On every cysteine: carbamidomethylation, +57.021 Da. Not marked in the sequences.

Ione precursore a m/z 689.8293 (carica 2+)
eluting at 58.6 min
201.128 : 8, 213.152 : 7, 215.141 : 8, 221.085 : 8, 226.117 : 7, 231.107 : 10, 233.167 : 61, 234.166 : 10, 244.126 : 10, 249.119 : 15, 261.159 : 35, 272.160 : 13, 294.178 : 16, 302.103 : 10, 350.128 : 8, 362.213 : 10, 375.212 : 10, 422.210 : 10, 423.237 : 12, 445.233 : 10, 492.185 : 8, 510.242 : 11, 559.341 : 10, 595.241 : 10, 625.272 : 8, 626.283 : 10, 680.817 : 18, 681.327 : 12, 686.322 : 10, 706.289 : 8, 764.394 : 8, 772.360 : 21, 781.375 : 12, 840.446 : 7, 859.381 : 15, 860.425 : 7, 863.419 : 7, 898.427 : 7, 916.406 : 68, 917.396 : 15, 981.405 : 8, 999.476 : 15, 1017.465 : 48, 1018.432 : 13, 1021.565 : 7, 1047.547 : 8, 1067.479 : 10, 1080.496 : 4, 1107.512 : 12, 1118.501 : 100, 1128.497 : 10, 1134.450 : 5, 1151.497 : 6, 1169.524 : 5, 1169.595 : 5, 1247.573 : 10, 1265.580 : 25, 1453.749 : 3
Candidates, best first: {"IFTTGSFDSEFK": 0.99}
Modifications: none
Chemical formula: C64H91N13O21
Monoisotopic mass: 1377.6452 Da
Precursor mass error: -0.9 ppm
Share of listed intensity explained: 54%
Backbone bonds with an ion: 8 of 11
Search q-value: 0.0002
Observed mass: 1377.644 Da
Residues the ladder does not order: D8-E10, F11-K12
Fragment assignments:
201.128 : 8 (?), 213.152 : 7 (?), 215.141 : 8 (?), 221.085 : 8 (?), 226.117 : 7 (?), 231.107 : 10 (?), 233.167 : 61 (a2), 234.166 : 10 (?), 244.126 : 10 (?), 249.119 : 15 (?), 261.159 : 35 (b2), 272.160 : 13 (?), 294.178 : 16 (y2), 302.103 : 10 (?), 350.128 : 8 (?), 362.213 : 10 (b3), 375.212 : 10 (?), 422.210 : 10 (?), 423.237 : 12 (?), 445.233 : 10 (?), 492.185 : 8 (?), 510.242 : 11 (?), 559.341 : 10 (?), 595.241 : 10 (?), 625.272 : 8 (y5), 626.283 : 10 (?), 680.817 : 18 (precursor-H2O 2+), 681.327 : 12 (precursor-NH3 2+), 686.322 : 10 (?), 706.289 : 8 (?), 764.394 : 8 (?), 772.360 : 21 (y6), 781.375 : 12 (?), 840.446 : 7 (?), 859.381 : 15 (y7), 860.425 : 7 (?), 863.419 : 7 (?), 898.427 : 7 (?), 916.406 : 68 (y8), 917.396 : 15 (?), 981.405 : 8 (?), 999.476 : 15 (?), 1017.465 : 48 (y9), 1018.432 : 13 (?), 1021.565 : 7 (?), 1047.547 : 8 (?), 1067.479 : 10 (b10-H2O), 1080.496 : 4 (?), 1107.512 : 12 (?), 1118.501 : 100 (y10), 1128.497 : 10 (?), 1134.450 : 5 (?), 1151.497 : 6 (?), 1169.524 : 5 (?), 1169.595 : 5 (?), 1247.573 : 10 (y11-H2O), 1265.580 : 25 (y11), 1453.749 : 3 (?)

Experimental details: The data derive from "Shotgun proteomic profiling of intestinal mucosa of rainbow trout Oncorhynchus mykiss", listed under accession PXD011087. Sample: Oncorhynchus mykiss. Recorded for this sample: material: posterior intestinal mucosa; treatment: Yersinia ruckeri biotype 2 (A7959-11) bath exposure; time: 3 days post exposure; extract: FASP tryptic digest. Proteins were cut into peptides with trypsin. The spectra were recorded on TripleTOF 5600.